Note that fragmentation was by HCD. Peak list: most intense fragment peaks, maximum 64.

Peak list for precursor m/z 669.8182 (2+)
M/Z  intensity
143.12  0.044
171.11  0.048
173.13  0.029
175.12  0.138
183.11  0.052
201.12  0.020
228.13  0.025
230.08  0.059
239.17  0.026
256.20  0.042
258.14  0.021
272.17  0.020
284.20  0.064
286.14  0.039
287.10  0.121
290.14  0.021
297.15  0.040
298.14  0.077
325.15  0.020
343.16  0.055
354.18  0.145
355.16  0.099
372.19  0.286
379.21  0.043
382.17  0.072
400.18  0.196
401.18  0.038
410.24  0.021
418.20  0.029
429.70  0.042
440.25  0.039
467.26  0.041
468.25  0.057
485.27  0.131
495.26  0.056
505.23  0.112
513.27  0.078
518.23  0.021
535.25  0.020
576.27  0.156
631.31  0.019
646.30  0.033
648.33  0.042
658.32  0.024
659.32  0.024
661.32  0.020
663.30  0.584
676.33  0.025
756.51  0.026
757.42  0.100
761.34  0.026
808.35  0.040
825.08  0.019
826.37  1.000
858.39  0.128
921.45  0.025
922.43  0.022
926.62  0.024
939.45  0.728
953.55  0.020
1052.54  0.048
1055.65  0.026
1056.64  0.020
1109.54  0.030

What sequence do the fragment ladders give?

Precursor m/z 669.8182, charge 2+, neutral mass 1337.622 Da.

y ions: C-terminus first, starting mass water plus a proton (19.018):
y1 175.12: +156.10 = R
y2 290.14: +115.02 = D
y3 418.20: +128.06 = Q
y4 505.23: +87.03 = S
y5 576.27: +71.04 = A
y6 663.30: +87.03 = S
y7 826.37: +163.07 = Y
y8 939.45: +113.08 = L/I
y9 1052.54: +113.09 = L/I
Between the last y ion and the whole peptide (MH+): 286.09 = a stretch of undetermined residues

The b ladder begins at 1.007 (a proton) and is read from the N-terminus:
b(n) 230.08: +229.07 = possibly D + N
b(n) 287.10: +57.02 = G
b(n) 400.18: +113.08 = L/I
b(n) 513.27: +113.09 = L/I
b(n) 676.33: +163.06 = Y

Result: <gap 229.07>GLLYSASQDR, incomplete where a mass is shown. Each L may be isoleucine.

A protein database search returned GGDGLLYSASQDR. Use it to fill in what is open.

GGD weighs 229.070, for the gap of 229.07.
The peptide's calculated mass is 1337.621 Da.

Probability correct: 99%
Peaks accounted for: 143.12 internal GL-CO | 171.11 internal GL | 175.12 y1 | 230.08 b3 | 284.20 internal GLL | 286.14 internal DGL | 287.10 b4 | 290.14 y2 | 343.16 internal GDGL | 372.19 a5 | 382.17 b5-H2O | 400.18 b5 | 401.18 y3-NH3 | 418.20 y3 | 485.27 a6 | 495.26 b6-H2O | 505.23 y4 | 513.27 b6 | 576.27 y5 | 648.33 a7 | 658.32 b7-H2O | 663.30 y6 | 676.33 b7 | 808.35 y7-H2O | 826.37 y7 | 922.43 y8-NH3 | 939.45 y8 | 1052.54 y9